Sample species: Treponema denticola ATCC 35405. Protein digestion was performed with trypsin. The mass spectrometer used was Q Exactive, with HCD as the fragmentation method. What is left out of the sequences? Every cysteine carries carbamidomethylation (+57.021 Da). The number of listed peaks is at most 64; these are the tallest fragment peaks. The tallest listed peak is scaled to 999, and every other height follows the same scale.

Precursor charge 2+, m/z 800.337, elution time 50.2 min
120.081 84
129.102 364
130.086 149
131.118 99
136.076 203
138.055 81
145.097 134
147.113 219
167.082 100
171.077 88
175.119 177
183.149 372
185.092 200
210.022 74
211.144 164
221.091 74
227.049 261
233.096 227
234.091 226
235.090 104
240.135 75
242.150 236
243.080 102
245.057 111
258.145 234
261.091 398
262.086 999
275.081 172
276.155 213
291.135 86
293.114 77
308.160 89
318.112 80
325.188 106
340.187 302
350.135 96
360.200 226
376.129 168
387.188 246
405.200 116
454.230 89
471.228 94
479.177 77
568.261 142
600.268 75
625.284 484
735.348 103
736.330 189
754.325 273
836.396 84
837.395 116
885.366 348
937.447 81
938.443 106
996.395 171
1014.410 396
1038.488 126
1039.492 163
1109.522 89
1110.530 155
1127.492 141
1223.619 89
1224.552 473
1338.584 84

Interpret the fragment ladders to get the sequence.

The 2+ precursor at m/z 800.337 corresponds to a neutral mass of 1598.659 Da.

The y ions, taken from the C-terminus, build up from water plus a proton (19.018):
y1 147.113: +128.095 = K
y2 276.155: +129.042 = E
y3 405.200: +129.045 = E
y4 568.261: +163.061 = Y
y5 625.284: +57.023 = G
y6 754.325: +129.041 = E
y7 885.366: +131.041 = M
y8 1014.410: +129.044 = E
y9 1127.492: +113.082 = L/I
y10 1224.552: +97.060 = P
y11 1338.584: +114.032 = N
Spacing between the final y ion and MH+: 261.08 = a gap that may be C(+57.02) + T, or M(+15.99) + N (this step gives no order)

b-ion ladder, read starting at the N-terminus, from a single proton (1.007):
b2 262.086: +261.079 = a gap that may be C(+57.02) + T, or M(+15.99) + N (this step gives no order)
b3 376.129: +114.043 = N

Partial sequence: <261.079>NPLEMEGYEEK. Read L as L or I.

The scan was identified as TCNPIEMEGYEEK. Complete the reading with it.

261.079 = TC[+57.0215] (calculated 261.078)
The whole peptide comes to 1598.659 Da, against 1598.659 measured.

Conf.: high, 99%
Peaks accounted for: y1 147.11; y2 276.16; y3 405.20; y4 568.26; y5 625.28; y6 754.33; y7 885.37; y8 1014.41; y9 1127.49; y10 1224.55; y11 1338.58; b2 262.09; b3 376.13; y1-H2O 129.10; y1-NH3 130.09; y2-H2O 258.15; y3-H2O 387.19; y8-H2O 996.40; a2 234.09; int PI-CO 183.15; int PI 211.14; int GY 221.09; int EM-CO 233.10; int EM-H2O 243.08; int EM 261.09; int CN 275.08; int YE 293.11; int MEG 318.11; int NPI 325.19; int PIE 340.19; int EGY 350.14; int NPIE 454.23; int PIEM 471.23; int EGYE 479.18; int PIEME 600.27; immonium Y 136.08